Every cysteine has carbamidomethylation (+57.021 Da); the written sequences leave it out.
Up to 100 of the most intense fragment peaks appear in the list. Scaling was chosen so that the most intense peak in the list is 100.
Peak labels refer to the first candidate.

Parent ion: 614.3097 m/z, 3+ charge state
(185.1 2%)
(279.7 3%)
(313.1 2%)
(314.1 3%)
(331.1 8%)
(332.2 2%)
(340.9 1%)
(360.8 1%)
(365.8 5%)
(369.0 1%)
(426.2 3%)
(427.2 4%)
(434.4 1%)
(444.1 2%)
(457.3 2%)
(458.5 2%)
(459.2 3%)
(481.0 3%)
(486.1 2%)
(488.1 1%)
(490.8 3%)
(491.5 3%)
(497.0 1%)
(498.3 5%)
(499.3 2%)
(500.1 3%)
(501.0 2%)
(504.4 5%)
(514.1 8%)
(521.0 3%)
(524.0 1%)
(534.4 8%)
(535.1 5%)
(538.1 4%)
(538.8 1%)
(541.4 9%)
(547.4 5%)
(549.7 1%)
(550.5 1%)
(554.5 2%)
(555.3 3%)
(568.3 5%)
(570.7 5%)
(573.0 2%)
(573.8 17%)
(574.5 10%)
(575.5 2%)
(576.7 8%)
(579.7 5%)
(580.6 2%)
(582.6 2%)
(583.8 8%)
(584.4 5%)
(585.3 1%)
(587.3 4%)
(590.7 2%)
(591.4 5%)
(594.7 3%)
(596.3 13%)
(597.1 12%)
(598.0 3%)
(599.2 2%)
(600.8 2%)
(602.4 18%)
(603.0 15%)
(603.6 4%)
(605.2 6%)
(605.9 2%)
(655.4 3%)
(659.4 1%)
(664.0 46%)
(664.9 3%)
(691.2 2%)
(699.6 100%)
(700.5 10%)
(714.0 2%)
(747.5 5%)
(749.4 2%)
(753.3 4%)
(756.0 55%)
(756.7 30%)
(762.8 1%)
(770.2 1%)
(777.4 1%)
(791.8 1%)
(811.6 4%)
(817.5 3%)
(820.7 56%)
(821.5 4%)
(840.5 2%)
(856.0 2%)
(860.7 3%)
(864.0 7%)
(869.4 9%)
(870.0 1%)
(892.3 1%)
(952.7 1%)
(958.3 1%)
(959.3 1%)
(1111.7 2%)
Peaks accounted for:
313.1 → b3-H2O
314.1 → b3-NH3
331.1 → b3
426.2 → b4-H2O
427.2 → b4-NH3
444.1 → b4
490.8 → y8++
534.4 → y9++
541.4 → y4-NH3 or y14-H2O+++
576.7 → y15+++ or b11-NH3++
583.8 → y10++
664.0 → y11++
699.6 → y12++
756.0 → y13++
820.7 → y14++
864.0 → y15++
Possible sequences:
* NSELACVSIHGDRVQR | 99%
Modifications: only the fixed ones
Chemical formula: C74H125N27O26S
Theoretical neutral mass: 1839.9010 Da
Precursor error: +3.4 ppm
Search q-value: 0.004
Precursor neutral mass: 1839.907 Da
Order taken from the database: I9-R16

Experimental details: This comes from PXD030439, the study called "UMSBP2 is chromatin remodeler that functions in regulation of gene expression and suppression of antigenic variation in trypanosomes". Organism: Trypanosoma brucei. Recorded for this sample: material: cell lysate; treatment: affinity pull-down with TbUMSBP2 bait; extract: high-salt eluate, SDS-PAGE gel band, tryptic digest. Digestion was done with trypsin. Note that the data were acquired on LTQ Orbitrap with CID fragmentation. Fragments were measured at unit resolution, so match them within 0.5 m/z.